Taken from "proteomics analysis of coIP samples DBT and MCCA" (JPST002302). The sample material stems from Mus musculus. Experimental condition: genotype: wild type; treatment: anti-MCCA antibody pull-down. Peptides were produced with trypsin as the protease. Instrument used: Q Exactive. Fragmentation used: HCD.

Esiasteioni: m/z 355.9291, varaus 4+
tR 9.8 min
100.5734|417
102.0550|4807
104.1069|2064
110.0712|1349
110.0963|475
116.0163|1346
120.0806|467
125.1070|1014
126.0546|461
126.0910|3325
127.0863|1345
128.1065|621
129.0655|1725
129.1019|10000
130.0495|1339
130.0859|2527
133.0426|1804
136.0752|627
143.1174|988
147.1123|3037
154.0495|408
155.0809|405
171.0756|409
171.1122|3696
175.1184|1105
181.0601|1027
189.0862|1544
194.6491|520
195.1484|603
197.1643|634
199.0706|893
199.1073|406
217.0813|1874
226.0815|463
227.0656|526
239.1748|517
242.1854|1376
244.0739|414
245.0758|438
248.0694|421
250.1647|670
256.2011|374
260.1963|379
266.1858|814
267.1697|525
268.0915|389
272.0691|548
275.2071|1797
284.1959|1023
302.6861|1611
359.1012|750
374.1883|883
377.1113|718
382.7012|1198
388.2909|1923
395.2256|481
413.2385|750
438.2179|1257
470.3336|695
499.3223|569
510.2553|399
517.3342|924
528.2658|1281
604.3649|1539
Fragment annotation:
* 147.1123 = y1
* 275.2071 = y2
* 388.2909 = y3
* 194.6491 = y3++
* 517.3342 = y4
* 604.3649 = y5
* 302.6861 = y5++
* 382.7012 = y6++
* 171.1122 = b1
* 284.1959 = b2
* 413.2385 = b3
* 528.2658 = b4
* 129.1019 = y1-H2O
* 130.0859 = y1-NH3
* 499.3223 = y4-H2O
* 250.1647 = y4-H2O++
* 374.1883 = y6-NH3++
* 438.2179 = y7-H2O++
* 266.1858 = b2-H2O
* 267.1697 = b2-NH3
* 395.2256 = b3-H2O
* 510.2553 = b4-H2O
* 143.1174 = a1
* 256.2011 = a2
* 359.1012 = int EC[Carbamidomethyl]S-H2O
* 377.1113 = int EC[Carbamidomethyl]S
* 102.0550 = imm. E
* 133.0426 = imm. C(cam)
Best candidate: [Acetyl]-KLEDEC[Carbamidomethyl]SELKK
ID confidence: 90%
Modifications: acetylation on the N-terminus and carbamidomethylation on C6
Elemental formula: C59H101N15O23S
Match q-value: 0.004
Neutral mass: 1419.687 Da
Residues whose order the peaks leave open: none